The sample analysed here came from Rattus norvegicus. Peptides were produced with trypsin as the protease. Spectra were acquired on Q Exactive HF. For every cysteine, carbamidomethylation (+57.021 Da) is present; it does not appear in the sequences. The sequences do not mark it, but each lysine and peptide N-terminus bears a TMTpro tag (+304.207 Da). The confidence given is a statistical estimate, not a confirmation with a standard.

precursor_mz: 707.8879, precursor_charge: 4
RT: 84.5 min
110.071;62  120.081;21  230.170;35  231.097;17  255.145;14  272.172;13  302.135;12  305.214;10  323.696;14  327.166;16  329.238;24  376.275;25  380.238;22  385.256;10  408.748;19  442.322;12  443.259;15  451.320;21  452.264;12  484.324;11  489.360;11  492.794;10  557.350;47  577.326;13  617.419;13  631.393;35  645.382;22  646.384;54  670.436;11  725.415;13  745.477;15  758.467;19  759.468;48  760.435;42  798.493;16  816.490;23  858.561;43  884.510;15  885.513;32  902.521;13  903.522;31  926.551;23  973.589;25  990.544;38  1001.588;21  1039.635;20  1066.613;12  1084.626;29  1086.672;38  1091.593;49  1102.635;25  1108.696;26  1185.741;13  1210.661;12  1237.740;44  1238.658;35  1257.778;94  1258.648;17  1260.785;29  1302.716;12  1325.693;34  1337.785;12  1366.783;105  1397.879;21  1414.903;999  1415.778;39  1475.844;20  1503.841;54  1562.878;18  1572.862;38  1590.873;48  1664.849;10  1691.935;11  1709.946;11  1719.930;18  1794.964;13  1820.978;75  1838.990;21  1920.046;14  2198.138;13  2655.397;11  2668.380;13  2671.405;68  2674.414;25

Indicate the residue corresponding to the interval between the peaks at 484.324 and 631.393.
The peaks are 147.069 apart, matching phenylalanine (F) with residue mass 147.068.

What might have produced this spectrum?
QSGVKEEHSFTVMEFVLPR (99%)

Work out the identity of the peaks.
272.172	y2+
385.256	y3+
484.324	y4+
631.393	y5+
760.435	y6+
990.544	y8+
1091.593	y9+
1238.658	y10+
1325.693	y11+
577.326	b3+
1108.696	b5+
1237.740	b6+
1366.783	b7+
1503.841	b8+
1590.873	b9+
1838.990	b11+
2198.138	b14+
255.145	y2-NH3+
1572.862	b9-H2O+
1719.930	b10-H2O+
1820.978	b11-H2O+
1920.046	b12-H2O+
1475.844	a8+
1562.878	a9+
110.071	imm(H)
120.081	imm(F)
305.214	whole tag

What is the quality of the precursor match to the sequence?
+1.3 ppm, based on a calculated m/z of 707.8870.